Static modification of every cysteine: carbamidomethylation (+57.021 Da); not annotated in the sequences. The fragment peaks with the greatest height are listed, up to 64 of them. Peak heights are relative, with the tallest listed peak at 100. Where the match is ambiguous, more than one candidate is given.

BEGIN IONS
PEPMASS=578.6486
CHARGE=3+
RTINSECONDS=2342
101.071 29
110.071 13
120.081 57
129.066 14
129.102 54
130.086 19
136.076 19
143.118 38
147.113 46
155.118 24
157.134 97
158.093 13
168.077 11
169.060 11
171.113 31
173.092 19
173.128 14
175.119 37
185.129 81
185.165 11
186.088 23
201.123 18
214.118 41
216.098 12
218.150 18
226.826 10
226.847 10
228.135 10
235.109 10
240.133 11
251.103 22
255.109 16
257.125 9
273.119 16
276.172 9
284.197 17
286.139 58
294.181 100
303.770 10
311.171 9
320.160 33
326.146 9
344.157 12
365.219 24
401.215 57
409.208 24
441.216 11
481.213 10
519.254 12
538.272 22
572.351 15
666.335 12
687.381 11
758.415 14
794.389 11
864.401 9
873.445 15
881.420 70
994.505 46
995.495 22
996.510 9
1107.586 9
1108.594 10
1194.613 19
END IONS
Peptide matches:
- ALVAGQSLISQQHPER (confident)
Formula: C74H124N24O24
Calculated monoisotopic mass: 1732.9220 Da
Precursor mass error: +1.1 ppm
Explained intensity: 42%
Bond coverage: 11 of 15
Organism: Drosophila melanogaster
Neutral mass: 1732.924 Da
Annotated peaks:
y1: 175.119
y3: 401.215
y4: 538.272
y5: 666.335
y6: 794.389
y7: 881.420
y7++: 441.216
y8: 994.505
y9: 1107.586
y10: 1194.613
b2: 185.129
b3: 284.197
y1-NH3: 158.093
y7-NH3: 864.401
a2: 157.134
int(VAG): 228.135
int(GQS-H2O): 255.109
int(AGQ): 257.125
int(GQS): 273.119
int(SQQ-H2O): 326.146
int(SQQ): 344.157
int(SQQH): 481.213
Q immonium: 101.071
H immonium: 110.071
y9 iso1: 1108.594

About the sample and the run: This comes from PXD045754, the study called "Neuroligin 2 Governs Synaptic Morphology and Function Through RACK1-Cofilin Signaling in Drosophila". Sample origin: Drosophila melanogaster. Experimental condition: extract: affinity pull-down. Digest: trypsin. Peptides were fragmented with HCD and the spectra were recorded on Q Exactive.